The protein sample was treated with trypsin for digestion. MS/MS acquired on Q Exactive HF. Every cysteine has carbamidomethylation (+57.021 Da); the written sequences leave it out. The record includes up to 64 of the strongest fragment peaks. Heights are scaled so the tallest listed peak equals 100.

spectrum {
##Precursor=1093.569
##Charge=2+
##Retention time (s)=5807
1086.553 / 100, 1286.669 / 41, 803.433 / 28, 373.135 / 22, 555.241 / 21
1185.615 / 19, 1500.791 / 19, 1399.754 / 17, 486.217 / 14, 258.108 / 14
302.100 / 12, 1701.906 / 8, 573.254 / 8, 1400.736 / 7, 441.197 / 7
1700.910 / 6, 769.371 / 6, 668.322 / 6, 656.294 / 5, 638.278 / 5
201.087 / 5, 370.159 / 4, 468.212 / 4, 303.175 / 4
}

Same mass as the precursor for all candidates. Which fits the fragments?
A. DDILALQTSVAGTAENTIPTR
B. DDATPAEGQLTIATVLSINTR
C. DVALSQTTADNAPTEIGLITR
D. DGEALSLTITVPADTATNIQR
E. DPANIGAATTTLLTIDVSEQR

The answer is D. In terms of matched b and y ions, the counts are 0 for A, 1 for B, 1 for C, 12 for D and 1 for E.

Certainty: 99%
Fragment ions:
201.087 internal EA
258.108 internal GEA
302.100 b3+
303.175 y2+
373.135 b4+
468.212 b5-H2O+
486.217 b5+
555.241 b6-H2O+
573.254 b6+
668.322 b7-H2O+
769.371 b8-H2O+
803.433 y7+
1086.553 y10+
1185.615 y11+
1286.669 y12+
1399.754 y13+
1500.791 y14+
1700.910 y16+
1701.906 y16+ isotope